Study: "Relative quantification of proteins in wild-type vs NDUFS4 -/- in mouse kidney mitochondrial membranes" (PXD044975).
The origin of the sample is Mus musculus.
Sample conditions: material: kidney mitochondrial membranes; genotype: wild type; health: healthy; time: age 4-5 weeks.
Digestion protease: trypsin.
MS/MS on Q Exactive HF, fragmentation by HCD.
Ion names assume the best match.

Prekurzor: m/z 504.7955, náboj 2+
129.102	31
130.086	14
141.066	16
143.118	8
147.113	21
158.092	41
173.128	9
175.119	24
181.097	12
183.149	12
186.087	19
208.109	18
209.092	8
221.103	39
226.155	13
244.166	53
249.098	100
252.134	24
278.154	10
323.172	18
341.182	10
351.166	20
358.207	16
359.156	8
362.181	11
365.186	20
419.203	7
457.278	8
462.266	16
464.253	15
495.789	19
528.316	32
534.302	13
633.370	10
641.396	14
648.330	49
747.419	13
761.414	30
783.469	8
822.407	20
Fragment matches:
ion	m/z
y1	147.113
y2	244.166
y3	358.207
y4	457.278
y5	528.316
y6	641.396
y8	783.469
y1-H2O	129.102
y1-NH3	130.086
y2-H2O	226.155
y3-NH3	341.182
b2-H2O	208.109
b2-NH3	209.092
b4-NH3	351.166
b5-NH3	464.253
b6-H2O	534.302
b7-H2O	633.370
b8-H2O	747.419
prec-H2O 2+	495.789
Ranking:
  QPAAIAVNPK (prob. 99%)
Molecular formula: C45H77N13O13
Calculated monoisotopic mass: 1007.5764 Da
Precursor mass error: +0.1 ppm
Share of listed intensity explained: 41%
Backbone bonds with an ion: 7 of 9
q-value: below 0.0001
Protein: Low-density lipoprotein receptor-related protein 2 (Lrp2, A2ARV4)
Location: 4188-4197
Protein's organism: Mus musculus
Cleavage: one end was not made by the enzyme